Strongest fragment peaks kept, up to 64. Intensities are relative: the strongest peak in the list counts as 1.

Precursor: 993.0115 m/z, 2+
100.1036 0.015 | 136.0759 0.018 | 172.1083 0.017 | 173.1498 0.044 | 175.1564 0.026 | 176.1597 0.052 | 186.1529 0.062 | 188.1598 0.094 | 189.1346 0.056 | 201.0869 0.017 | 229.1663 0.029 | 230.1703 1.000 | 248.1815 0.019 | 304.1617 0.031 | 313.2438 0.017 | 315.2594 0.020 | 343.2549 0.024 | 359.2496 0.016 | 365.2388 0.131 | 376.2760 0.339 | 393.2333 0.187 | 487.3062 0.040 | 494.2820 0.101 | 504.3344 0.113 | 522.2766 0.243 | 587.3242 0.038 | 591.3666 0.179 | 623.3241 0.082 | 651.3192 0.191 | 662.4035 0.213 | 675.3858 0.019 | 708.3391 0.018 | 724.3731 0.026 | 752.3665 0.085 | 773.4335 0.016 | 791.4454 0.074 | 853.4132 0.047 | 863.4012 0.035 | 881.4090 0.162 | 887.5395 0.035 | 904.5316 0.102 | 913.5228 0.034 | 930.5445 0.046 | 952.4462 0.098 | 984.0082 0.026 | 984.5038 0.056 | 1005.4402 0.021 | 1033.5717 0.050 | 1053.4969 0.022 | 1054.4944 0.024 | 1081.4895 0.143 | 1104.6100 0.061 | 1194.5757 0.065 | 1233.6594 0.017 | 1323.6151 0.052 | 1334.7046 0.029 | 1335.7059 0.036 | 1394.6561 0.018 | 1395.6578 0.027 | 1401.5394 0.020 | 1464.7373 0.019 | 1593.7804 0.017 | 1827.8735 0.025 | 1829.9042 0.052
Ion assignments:
376.2760 → y1
504.3344 → y2
591.3666 → y3
662.4035 → y4
791.4454 → y5
904.5316 → y6
1033.5717 → y7
1104.6100 → y8
1233.6594 → y9
1334.7046 → y10
393.2333 → b1
522.2766 → b2
651.3192 → b3
752.3665 → b4
881.4090 → b5
952.4462 → b6
1081.4895 → b7
1194.5757 → b8
1323.6151 → b9
1394.6561 → b10
359.2496 → y1-NH3
487.3062 → y2-NH3
773.4335 → y5-H2O
863.4012 → b5-H2O
365.2388 → a1
494.2820 → a2
623.3241 → a3
724.3731 → a4
853.4132 → a5
1053.4969 → a7
984.0082 → prec-H2O^2
984.5038 → prec-NH3^2
201.0869 → internal-Q[Deamidated]A
136.0759 → Imm-Y
230.1703 → whole tag
1054.4944 → a7 M+1
1335.7059 → y10 M+1
1395.6578 → b10 M+1
Possible identities:
1) [TMT6plex]-YEETQ[Deamidated]AELEASQK[TMT6plex] (99%)
Modifications: a TMT 6/10/11-plex tag on the N-terminus, deamidation on Q5 and a TMT 6/10/11-plex tag on K13
Monoisotopic mass: 1984.0043 Da
Precursor mass error: +2.1 ppm
Share of listed intensity explained: 83%
Backbone bonds with an ion: 12 of 12
Measured neutral mass: 1984.008 Da
Order not shown by the fragments: none

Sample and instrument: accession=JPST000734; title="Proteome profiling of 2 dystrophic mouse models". The specimen is from Mus musculus. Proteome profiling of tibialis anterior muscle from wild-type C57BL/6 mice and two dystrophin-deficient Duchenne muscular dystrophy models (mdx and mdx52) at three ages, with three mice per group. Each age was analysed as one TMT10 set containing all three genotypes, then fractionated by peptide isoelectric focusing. Recorded for this sample: strain: C57BL/6 background; material: tibialis anterior muscle; health: mixed: healthy and Duchenne muscular dystrophy models; time: 80 weeks of age; multiplexed genotypes: wild type, mdx, mdx52 (3 mice each); fraction: IEF fraction 18. Digestion: trypsin. Instrument = Q Exactive; fragmentation = HCD.